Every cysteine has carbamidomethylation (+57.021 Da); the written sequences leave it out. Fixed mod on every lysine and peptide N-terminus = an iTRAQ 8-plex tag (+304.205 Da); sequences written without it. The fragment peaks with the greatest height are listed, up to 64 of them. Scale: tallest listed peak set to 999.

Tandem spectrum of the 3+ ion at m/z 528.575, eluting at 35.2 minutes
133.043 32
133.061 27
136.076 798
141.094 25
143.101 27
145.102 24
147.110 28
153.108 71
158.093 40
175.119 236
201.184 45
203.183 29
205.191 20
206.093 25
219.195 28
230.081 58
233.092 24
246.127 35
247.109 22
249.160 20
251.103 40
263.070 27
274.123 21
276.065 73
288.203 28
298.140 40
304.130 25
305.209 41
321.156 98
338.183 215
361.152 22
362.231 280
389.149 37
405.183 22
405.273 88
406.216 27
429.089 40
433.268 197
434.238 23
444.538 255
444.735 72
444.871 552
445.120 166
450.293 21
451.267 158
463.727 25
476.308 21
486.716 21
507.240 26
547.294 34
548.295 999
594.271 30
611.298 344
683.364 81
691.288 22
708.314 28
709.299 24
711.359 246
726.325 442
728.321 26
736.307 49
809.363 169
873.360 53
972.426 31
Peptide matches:
1) GADYM(+15.99)DCLYR: confident
Modifications: oxidation on M5; Theoretical neutral mass: 1582.7063 Da; Backbone bonds with an ion: 9 of 9; Observed mass: 1582.703 Da
Marked peaks: 133.043 -> C(cam) immonium, 136.076 -> Y immonium, 158.093 -> y1-NH3, 175.119 -> y1, 246.127 -> internal-CL-CO, 263.070 -> internal-M(+15.99)D, 274.123 -> internal-CL, 276.065 -> internal-DC, 305.209 -> intact tag, 321.156 -> y2-NH3, 338.183 -> y2, 362.231 -> b1, 389.149 -> internal-DCL, 405.273 -> a2, 433.268 -> b2, 434.238 -> y3-NH3, 451.267 -> y3, 507.240 -> p-CH4SO³⁺, 548.295 -> b3, 594.271 -> y4-NH3, 611.298 -> y4, 683.364 -> a4, 708.314 -> y5-H2O, 709.299 -> y5-NH3, 711.359 -> b4, 726.325 -> y5, 809.363 -> y6-CH4SO, 873.360 -> y6, 972.426 -> y7-CH4SO

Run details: organism=Rattus rattus. Enzyme used for proteolysis: trypsin. These are HCD spectra acquired on LTQ Orbitrap Velos.